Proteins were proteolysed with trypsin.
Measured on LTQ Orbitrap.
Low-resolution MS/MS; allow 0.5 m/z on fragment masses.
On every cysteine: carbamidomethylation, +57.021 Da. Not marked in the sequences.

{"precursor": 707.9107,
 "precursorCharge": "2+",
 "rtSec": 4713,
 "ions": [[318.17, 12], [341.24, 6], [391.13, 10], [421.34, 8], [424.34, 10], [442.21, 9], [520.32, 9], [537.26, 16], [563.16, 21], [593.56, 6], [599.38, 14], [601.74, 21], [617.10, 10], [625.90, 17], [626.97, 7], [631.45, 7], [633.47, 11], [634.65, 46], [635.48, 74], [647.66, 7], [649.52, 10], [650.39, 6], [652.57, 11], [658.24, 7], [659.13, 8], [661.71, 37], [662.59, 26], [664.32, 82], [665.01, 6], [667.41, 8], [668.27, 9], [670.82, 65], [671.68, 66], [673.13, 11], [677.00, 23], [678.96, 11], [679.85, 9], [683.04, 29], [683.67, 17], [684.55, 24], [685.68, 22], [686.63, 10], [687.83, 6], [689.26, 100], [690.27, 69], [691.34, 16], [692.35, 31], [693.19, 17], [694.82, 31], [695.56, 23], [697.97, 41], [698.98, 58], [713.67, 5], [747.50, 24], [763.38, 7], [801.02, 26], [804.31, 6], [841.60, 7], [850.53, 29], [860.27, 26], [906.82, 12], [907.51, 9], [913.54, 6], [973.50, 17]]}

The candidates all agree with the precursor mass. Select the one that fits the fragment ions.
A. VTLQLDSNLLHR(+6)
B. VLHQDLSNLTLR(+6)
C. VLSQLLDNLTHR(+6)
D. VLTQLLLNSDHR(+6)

Select D (VLTQLLLNSDHR(+6)). b and y ions matched: 6 for A, 4 for B, 3 for C and 10 for D.

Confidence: 99%
Matched peaks: y2 318.17, y4 520.32, y5 634.65, y6 747.50, y8 973.50, b4 442.21, b4-H2O 424.34, parent-H2O 2+ 698.98